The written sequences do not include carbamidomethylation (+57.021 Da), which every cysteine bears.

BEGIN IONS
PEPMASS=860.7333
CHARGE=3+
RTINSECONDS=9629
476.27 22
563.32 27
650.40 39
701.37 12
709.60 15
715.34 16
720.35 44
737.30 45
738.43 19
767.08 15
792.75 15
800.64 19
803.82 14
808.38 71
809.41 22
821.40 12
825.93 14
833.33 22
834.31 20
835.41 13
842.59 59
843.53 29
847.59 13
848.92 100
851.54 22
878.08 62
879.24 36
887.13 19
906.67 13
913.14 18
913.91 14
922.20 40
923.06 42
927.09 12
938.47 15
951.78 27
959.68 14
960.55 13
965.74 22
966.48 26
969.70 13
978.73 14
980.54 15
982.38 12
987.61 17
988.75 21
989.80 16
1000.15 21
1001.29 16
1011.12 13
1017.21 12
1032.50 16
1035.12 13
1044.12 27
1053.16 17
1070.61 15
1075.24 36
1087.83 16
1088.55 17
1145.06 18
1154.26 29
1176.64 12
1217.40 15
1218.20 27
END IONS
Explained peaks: no ion series assigned
Best hit: unassigned

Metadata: The sample under study is from Magallana gigas. Conditions of this sample: material: gill mitochondria; extract: phosphoprotein-enriched mitochondrial proteins. The proteins underwent trypsin digestion. Fragmentation method: CID. Expect fragment mass errors of up to 0.5 m/z.